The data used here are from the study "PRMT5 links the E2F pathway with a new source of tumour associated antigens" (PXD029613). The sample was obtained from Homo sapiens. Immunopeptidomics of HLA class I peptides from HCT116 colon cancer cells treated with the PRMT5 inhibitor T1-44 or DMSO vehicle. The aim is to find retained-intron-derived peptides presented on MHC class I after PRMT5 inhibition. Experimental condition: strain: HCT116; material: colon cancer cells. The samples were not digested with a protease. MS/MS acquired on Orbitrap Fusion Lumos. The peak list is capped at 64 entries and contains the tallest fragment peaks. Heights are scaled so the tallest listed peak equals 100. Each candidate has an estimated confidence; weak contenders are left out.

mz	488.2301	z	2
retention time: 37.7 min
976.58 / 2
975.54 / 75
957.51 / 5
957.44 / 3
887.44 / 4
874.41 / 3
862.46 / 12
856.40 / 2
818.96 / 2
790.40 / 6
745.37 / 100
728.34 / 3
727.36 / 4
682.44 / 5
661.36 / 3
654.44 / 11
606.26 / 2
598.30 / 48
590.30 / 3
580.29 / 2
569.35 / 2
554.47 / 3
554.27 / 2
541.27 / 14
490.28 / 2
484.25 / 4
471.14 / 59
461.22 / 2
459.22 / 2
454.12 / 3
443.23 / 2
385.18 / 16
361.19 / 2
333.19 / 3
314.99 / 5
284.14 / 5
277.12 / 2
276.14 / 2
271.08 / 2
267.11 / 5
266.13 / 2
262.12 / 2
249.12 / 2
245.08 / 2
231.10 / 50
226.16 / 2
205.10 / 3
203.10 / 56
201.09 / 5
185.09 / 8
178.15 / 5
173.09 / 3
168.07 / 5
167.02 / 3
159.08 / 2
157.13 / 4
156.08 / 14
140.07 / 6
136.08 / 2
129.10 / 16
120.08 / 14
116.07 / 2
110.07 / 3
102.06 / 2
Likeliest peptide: TEFGGVTQH [99%]
Monoisotopic mass: 974.4458 Da; Precursor error: -0.1 ppm; Cleavages seen: 8 of 8; Measured neutral mass: 974.446 Da; Stretches of unproven order: none
Assigned peaks: 156.08: y1 | 284.14: y2 | 385.18: y3 | 484.25: y4 | 541.27: y5 | 598.30: y6 | 745.37: y7 | 874.41: y8 | 231.10: b2 | 266.13: y2-H2O | 267.11: y2-NH3 | 580.29: y6-H2O | 727.36: y7-H2O | 728.34: y7-NH3 | 856.40: y8-H2O | 203.10: a2 | 205.10: FG internal | 249.12: EF-CO internal | 262.12: FGG internal | 277.12: EF internal | 361.19: FGGV internal | 102.06: Imm-E | 110.07: Imm-H | 120.08: Imm-F